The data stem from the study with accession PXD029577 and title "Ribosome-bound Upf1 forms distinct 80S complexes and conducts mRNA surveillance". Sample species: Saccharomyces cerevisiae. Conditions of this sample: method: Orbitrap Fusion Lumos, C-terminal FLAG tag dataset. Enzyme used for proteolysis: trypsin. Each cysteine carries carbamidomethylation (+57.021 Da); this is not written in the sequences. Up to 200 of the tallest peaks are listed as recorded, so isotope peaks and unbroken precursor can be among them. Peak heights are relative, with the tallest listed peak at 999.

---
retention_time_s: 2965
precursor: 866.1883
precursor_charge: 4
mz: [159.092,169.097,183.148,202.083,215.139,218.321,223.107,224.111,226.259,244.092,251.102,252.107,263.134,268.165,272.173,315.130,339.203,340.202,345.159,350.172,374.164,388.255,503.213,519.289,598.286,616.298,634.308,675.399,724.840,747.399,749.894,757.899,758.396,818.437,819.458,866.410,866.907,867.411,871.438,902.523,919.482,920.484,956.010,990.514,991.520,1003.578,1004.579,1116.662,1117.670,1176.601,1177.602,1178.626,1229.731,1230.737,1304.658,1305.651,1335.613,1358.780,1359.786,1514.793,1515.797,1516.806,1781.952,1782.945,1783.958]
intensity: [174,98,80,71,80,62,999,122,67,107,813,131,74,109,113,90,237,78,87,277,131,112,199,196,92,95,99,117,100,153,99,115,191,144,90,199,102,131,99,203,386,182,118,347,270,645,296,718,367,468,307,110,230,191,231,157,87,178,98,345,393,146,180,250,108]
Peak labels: 519.289 y4+, 634.308 y5+ +D, 747.399 y6+ +I, 818.437 y7+ +A, 919.482 y8+ +T, 990.514 y9+ +A, 1176.601 y10+ +W, 1304.658 y11+ +Q, 1514.793 y13+ +PI, 757.899 y13++, 1781.952 y16+ +PAV, 251.102 b2+ +SY, 350.172 b3+ +V, 616.298 y5-H2O+, 223.107 a2+, 169.097 internal PA, 244.092 internal EN, 268.165 internal PAV, 339.203 internal PIQ, 159.092 imm W, 224.111 a2+ iso1, 252.107 b2+ iso1, 758.396 y13++ iso1, 920.484 y8+ iso1, 991.520 y9+ iso1, 1177.602 y10+ iso1, 1305.651 y11+ iso1, 1515.797 y13+ iso1, 1516.806 y13+ iso2, 1782.945 y16+ iso1, 1783.958 y16+ iso2
Sequences that fit:
1. SYVAGENESSATGWLKPAVPIQWATAIDESRK (prob. 0.90)
Modified residues: none
Molecular formula: C154H237N41O50
Calculated mass: 3460.7263 Da
Explained intensity: 59%
From protein: Alpha-1,3/1,6-mannosyltransferase ALG2 (ALG2, P43636)
Position in protein: 365-396
Precursor neutral mass: 3460.724 Da
Order not shown by the fragments: S1-Y2, A4-K16, P17-V19, P20-I21, E29-K32